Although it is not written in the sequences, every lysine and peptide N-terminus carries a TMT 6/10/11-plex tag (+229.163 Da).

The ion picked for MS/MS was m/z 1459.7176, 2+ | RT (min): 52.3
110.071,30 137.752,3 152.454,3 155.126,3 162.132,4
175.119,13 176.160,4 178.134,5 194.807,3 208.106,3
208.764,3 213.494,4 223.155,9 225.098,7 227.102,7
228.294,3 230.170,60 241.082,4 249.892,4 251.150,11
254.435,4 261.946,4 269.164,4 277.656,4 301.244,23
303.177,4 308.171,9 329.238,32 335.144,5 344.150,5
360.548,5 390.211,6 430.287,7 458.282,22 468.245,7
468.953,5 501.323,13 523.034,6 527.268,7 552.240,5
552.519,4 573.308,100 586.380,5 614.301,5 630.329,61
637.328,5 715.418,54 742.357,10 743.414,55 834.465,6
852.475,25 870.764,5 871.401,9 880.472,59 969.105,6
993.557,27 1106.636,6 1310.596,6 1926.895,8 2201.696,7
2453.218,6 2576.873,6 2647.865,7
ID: VEDGLHIISPELQEEEEQSHSQR (0.99)
PTMs: only the fixed ones
Elemental formula: C120[13C]4H197N34[15N]O46
Calculated mass: 2917.4256 Da
Precursor mass error: -1.7 ppm
Explained intensity: 79%
Cleavages seen: 15 of 22
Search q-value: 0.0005
Ions assigned: 175.119 is y1, 303.177 is y2, 390.211 is y3, 527.268 is y4, 614.301 is y5, 742.357 is y6, 871.401 is y7, 329.238 is b1, 458.282 is b2, 573.308 is b3, 630.329 is b4, 743.414 is b5, 880.472 is b6, 993.557 is b7, 1106.636 is b8, 301.244 is a1, 430.287 is a2, 715.418 is a5, 852.475 is a6, 223.155 is LH-CO internal, 225.098 is SH internal, 227.102 is PE internal, 251.150 is LH internal, 308.171 is GLH internal, 468.245 is PELQ internal, 110.071 is imm(H), 230.170 is cleaved tag

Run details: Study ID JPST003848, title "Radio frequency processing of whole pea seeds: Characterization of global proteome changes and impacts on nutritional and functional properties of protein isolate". The sample was prepared from Lathyrus oleraceus subsp. oleraceus. Experimental condition: material: seed protein isolate. Enzyme: trypsin. Data were collected with HCD fragmentation on Q Exactive.